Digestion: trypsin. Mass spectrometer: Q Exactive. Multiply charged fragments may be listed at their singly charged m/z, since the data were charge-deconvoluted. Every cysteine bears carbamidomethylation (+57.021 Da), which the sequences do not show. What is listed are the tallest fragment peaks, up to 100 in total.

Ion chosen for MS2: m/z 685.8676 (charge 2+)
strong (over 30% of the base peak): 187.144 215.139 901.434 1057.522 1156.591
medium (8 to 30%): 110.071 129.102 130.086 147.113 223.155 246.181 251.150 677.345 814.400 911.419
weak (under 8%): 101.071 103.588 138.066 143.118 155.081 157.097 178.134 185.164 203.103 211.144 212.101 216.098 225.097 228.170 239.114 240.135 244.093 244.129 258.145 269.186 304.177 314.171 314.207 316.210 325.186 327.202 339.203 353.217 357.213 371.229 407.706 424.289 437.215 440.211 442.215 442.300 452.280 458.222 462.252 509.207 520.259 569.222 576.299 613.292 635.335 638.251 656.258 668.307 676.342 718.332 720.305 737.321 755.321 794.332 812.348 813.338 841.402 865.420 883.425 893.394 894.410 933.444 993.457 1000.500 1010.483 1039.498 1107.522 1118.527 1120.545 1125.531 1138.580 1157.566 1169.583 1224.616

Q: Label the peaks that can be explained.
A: 147.11 y1 | 246.18 y2 | 462.25 y4 | 576.30 y5 | 677.35 y6 | 814.40 y7 | 407.71 y7 2+ | 901.43 y8 | 1000.50 y9 | 1057.52 y10 | 1156.59 y11 | 635.34 y12 2+ | 215.14 b2 | 314.21 b3 | 371.23 b4 | 1224.62 b12 | 129.10 y1-H2O | 130.09 y1-NH3 | 228.17 y2-H2O | 357.21 y3-H2O | 883.43 y8-H2O | 442.22 y8-H2O 2+ | 520.26 y10-H2O 2+ | 1138.58 y11-H2O | 353.22 b4-H2O | 452.28 b5-H2O | 187.14 a2 | 157.10 int. VG | 216.10 int. TN | 225.10 int. SH | 239.11 int. HT | 244.13 int. GVS | 110.07 imm(H)

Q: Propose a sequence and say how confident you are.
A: TLVGVSHTNSEVK (99%)